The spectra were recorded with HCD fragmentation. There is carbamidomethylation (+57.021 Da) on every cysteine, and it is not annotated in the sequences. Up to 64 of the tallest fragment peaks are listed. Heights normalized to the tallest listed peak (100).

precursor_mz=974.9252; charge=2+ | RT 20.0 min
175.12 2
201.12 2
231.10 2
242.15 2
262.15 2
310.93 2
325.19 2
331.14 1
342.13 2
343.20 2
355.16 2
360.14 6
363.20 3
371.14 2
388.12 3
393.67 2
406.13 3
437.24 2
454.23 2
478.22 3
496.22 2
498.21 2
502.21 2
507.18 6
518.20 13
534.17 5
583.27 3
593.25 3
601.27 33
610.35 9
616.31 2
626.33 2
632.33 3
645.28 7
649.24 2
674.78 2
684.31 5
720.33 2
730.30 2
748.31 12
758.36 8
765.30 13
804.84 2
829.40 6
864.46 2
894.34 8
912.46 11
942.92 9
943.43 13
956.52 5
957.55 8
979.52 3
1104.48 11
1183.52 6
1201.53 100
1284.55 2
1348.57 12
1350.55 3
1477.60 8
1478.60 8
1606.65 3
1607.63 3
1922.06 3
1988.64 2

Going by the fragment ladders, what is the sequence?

The 2+ precursor at m/z 974.9252 corresponds to a neutral mass of 1947.836 Da.

The y ions, taken from the C-terminus, build up from water plus a proton (19.018):
y1 175.12: +156.10 = R
y2 262.15: +87.03 = S
y3 363.20: +101.05 = T
y4 478.22: +115.02 = D
y5 593.25: +115.03 = D
y7 765.30: +172.05 = perhaps D + G (order unknown)
y8 894.34: +129.04 = E
y10 1104.48: +210.14 = perhaps L/I + P (order unknown)
y11 1201.53: +97.05 = P
y12 1348.57: +147.04 = M(+15.99)
y13 1477.60: +129.03 = E
y14 1606.65: +129.05 = E
From: last y ion; to: whole peptide (MH+); difference: 342.19 = perhaps R + W (order unknown)

b ions read from the N-terminal end; the starting point is a proton (1.007):
b? 242.15: +241.14 = perhaps L/I + Q (order unknown)
b? 343.20: +101.05 = T
b? 601.27: +258.07 = a gap consistent with E + E
b? 748.31: +147.04 = M(+15.99)

These steps get as far as [241.14 Da]TEEM(+15.99)P[210.14 Da]E[172.05 Da]DDTSR, leaving the gaps open.

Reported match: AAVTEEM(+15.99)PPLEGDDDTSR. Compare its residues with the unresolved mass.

241.14: AAV, 241.143 by calculation
210.14: PL, 210.137 by calculation
172.05: GD, 172.048 by calculation
Whole peptide: calculated 1947.837 Da, measured 1947.836.

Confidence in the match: firm
Peak annotations: 175.12: y1, 262.15: y2, 363.20: y3, 478.22: y4, 593.25: y5, 765.30: y7, 894.34: y8, 1104.48: y10, 1201.53: y11, 1348.57: y12, 674.78: y12^2+, 1477.60: y13, 1606.65: y14, 242.15: b3, 343.20: b4, 601.27: b6, 748.31: b7, 1183.52: y11-H2O, 325.19: b4-H2O, 454.23: b5-H2O, 583.27: b6-H2O, 730.30: b7-H2O, 942.92: precursor-CH4SO^2+, 201.12: internal VT, 231.10: internal TE, 342.13: internal TEE-H2O, 360.14: internal TEE, 388.12: internal EEM(+15.99)-H2O, 406.13: internal EEM(+15.99), 507.18: internal TEEM(+15.99), 943.43: precursor-CH4SO^2+ 13C, 1478.60: y13 13C